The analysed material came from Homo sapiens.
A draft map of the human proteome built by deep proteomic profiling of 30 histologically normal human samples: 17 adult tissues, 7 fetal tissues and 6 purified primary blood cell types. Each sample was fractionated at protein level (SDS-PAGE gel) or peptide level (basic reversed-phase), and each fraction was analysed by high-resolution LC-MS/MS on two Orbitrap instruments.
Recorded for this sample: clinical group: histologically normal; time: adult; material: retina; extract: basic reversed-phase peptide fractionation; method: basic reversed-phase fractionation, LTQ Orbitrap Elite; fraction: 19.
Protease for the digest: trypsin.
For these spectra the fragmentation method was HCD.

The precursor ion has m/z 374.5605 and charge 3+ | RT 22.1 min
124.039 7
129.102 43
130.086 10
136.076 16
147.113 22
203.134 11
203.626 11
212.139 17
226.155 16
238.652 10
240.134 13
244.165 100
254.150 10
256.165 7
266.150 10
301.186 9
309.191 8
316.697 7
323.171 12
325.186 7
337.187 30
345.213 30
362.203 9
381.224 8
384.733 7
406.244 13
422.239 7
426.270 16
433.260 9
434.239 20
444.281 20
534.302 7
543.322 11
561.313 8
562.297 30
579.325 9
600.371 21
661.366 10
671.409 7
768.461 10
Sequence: QKPPAGVVTPK, 99%
Mods: none
Chemical formula: C51H88N14O14
Calculated mass: 1120.6604 Da
Protein's organism: Homo sapiens
Measured neutral mass: 1120.660 Da
Matched peaks:
124.039 7 n/a
129.102 43 y(1)-H2O+
130.086 10 y(1)-NH3+
136.076 16 n/a
147.113 22 y(1)+
203.134 11 n/a
203.626 11 n/a
212.139 17 n/a
226.155 16 y(2)-H2O+
238.652 10 n/a
240.134 13 b(2)-NH3+
244.165 100 y(2)+
254.150 10 n/a
256.165 7 internal GVV
266.150 10 internal PPA
301.186 9 n/a
309.191 8 n/a
316.697 7 n/a
323.171 12 internal PPAG
325.186 7 internal PAGV
337.187 30 b(3)-NH3+
345.213 30 y(3)+
362.203 9 n/a
381.224 8 n/a
384.733 7 y(8)++
406.244 13 n/a
422.239 7 internal PPAGV
426.270 16 y(4)-H2O+
433.260 9 y(9)++
434.239 20 b(4)-NH3+
444.281 20 y(4)+
534.302 7 n/a
543.322 11 n/a
561.313 8 b(6)-H2O+
562.297 30 b(6)-NH3+
579.325 9 b(6)+
600.371 21 y(6)+
661.366 10 b(7)-NH3+
671.409 7 y(7)+
768.461 10 y(8)+